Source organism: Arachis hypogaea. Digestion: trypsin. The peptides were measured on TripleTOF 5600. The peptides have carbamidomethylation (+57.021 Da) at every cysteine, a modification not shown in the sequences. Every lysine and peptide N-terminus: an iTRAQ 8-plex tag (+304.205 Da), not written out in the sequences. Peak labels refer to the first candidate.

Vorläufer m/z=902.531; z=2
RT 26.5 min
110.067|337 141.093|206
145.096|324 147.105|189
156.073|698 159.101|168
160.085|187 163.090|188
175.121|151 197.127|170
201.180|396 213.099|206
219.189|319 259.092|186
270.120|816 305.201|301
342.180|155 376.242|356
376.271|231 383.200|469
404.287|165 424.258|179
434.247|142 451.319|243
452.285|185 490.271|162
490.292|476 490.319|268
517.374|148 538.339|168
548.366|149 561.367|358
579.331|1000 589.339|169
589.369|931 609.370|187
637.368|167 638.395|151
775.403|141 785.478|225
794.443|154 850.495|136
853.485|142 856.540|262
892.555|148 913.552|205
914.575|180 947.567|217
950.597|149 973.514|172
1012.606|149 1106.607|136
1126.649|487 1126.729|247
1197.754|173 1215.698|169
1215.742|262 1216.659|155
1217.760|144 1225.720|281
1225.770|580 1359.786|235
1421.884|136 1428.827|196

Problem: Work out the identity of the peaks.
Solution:
* 213.099 = y(2)+
* 270.120 = y(3)+
* 342.180 = int. AGVN
* 383.200 = y(4)+
* 424.258 = int. PVAGV
* 490.292 = b(2)+
* 561.367 = a(3)+
* 579.331 = y(6)+
* 589.369 = b(3)+
* 775.403 = y(8)-NH3+
* 785.478 = b(5)+
* 913.552 = b(7)+
* 1012.606 = b(8)+
* 1126.649 = b(9)+
* 1215.698 = y(13)+
* 1225.720 = b(10)+

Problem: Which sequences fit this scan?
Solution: ANVPVAGVNVPVIGGH
Conf.: almost certain, 99%

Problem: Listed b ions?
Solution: b2, b3, b5, b7, b8, b9 and b10.

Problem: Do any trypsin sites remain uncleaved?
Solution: No site was missed.

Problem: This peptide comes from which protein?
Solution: Malate dehydrogenase (Ahy_B03g066347, A0A445A3S6), residues 194 to 209.

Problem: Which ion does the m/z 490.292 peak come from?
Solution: At m/z 490.292: b(2)+, corresponding to the first 2 residues (AN), charge 1+.